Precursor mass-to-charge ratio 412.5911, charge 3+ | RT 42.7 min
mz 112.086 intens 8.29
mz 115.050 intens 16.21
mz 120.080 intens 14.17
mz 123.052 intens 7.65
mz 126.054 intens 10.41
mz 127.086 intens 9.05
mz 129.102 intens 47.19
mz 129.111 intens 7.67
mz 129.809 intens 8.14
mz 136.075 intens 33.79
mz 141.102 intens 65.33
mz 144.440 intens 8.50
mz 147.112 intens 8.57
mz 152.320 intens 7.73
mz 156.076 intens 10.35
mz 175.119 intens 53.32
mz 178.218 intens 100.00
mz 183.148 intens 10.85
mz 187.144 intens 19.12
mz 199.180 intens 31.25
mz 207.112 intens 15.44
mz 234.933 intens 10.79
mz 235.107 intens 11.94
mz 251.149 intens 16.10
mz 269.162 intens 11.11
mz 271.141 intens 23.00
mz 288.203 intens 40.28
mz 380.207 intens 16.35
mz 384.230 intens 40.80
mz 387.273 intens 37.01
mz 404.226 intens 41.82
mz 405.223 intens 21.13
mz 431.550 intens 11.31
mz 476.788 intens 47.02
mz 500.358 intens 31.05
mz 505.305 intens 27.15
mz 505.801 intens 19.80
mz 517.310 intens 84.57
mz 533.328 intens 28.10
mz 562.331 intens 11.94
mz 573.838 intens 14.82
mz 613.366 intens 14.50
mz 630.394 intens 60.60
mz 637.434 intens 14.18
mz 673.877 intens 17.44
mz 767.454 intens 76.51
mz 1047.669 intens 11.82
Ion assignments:
175.119  y1 +R
404.226  y3 +TQ
517.310  y4 +L
630.394  y5 +I
767.454  y6 +H
384.230  y6^2+
613.366  y5-NH3
199.180  a2
112.086  immonium R-NH3
Best match: ILK[+114.0429]HILTQR (confidence 99%)
Modifications: a diglycine remnant of ubiquitin on K3
Calculated mass: 1234.7510 Da
Precursor error: +0.4 ppm
Matched intensity: 33%
Organism: Homo sapiens
Precursor neutral mass: 1234.751 Da

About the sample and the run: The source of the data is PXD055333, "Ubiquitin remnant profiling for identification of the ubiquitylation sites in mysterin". Source organism: Homo sapiens. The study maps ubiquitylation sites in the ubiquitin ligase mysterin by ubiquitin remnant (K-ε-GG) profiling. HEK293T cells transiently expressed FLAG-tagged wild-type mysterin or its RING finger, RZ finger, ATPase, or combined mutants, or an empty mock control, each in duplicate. enzyme=trypsin. Setup: Orbitrap Fusion Lumos, HCD.